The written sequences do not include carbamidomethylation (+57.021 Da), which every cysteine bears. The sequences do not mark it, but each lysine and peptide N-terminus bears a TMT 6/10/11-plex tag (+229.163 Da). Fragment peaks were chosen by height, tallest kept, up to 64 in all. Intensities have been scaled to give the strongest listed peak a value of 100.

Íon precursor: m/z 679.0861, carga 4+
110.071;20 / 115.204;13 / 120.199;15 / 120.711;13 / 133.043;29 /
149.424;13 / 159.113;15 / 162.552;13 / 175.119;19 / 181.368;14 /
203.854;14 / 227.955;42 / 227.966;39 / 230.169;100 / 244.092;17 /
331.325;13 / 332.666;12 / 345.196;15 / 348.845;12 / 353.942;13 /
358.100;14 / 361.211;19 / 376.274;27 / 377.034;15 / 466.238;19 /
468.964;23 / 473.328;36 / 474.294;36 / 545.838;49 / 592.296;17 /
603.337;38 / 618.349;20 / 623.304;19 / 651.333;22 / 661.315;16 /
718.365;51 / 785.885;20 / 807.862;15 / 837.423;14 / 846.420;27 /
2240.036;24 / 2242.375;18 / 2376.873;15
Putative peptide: MIEDQCCDDNIEMKPK
P(correct): 99%
Modifications: only the fixed ones; Formula: C104[13C]12H192N25[15N]3O37S4; Precursor mass error: -1.7 ppm; Intensity explained: 48%; Bond coverage: 8 of 15; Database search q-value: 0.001; From protein: Proteasome subunit beta type-4 (Prosbeta7, Q9VNA5); Location: 120-135; Protein's organism: Drosophila melanogaster; Measured neutral mass: 2712.315 Da
Explained peaks:
- whole tag, 230.169
- b4, 718.365
- y5++, 545.838
- b3, 603.337
- y2, 473.328
- b2, 474.294
- C(cam) immonium, 133.043
- y1, 376.274
- b5, 846.420
- y14, 2240.036
- int. EMK, 618.349
- b1, 361.211
- y11+++, 623.304

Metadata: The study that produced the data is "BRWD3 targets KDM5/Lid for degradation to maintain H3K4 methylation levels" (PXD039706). Species sampled: Drosophila melanogaster. Experimental condition: material: embryos; time: 18-24 h after egg laying; extract: anti-HA immunoprecipitation; mixed conditions: BRWD3-HA IP and Oregon-R control IP, 3 replicates each. Protein digestion was performed with trypsin. Acquired on Orbitrap Fusion with HCD.